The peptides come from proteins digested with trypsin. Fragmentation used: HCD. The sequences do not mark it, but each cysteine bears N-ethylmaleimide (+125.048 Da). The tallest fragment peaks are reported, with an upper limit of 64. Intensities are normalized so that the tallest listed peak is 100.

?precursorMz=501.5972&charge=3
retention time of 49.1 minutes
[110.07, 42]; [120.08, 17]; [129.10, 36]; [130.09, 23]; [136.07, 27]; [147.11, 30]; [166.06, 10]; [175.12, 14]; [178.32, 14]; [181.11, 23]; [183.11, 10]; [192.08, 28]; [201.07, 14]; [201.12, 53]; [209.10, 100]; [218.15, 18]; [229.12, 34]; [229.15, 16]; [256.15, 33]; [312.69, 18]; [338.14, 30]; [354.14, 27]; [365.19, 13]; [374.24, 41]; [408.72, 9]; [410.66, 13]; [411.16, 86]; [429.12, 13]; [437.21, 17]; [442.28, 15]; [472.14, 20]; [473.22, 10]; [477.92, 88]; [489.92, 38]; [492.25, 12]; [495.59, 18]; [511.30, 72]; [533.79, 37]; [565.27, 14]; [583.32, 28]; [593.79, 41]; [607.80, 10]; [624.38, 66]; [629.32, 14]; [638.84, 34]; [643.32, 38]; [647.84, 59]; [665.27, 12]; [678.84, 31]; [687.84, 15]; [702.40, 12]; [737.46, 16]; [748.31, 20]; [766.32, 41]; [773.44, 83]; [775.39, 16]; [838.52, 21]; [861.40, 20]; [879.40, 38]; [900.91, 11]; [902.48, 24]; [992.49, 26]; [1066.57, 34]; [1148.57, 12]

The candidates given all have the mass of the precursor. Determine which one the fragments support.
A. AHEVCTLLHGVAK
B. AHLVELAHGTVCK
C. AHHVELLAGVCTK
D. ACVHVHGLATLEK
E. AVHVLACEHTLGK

(A)

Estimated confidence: 99%
Peak labels:
147.11	y1+
218.15	y2+
374.24	y4+
511.30	y5+
256.15	y5++
624.38	y6+
312.69	y6++
737.46	y7+
838.52	y8+
1066.57	y9+
533.79	y9++
583.32	y10++
647.84	y11++
477.92	y12+++
209.10	b2+
338.14	b3+
437.21	b4+
665.27	b5+
766.32	b6+
879.40	b7+
992.49	b8+
565.27	b9++
593.79	b10++
643.32	b11++
678.84	b12++
129.10	y1-H2O+
130.09	y1-NH3+
201.12	y2-NH3+
638.84	y11-H2O++
748.31	b6-H2O+
861.40	b7-H2O+
181.11	a2+
495.59	p-H2O+++
229.12	int. EV
365.19	int. HGVA
110.07	immonium H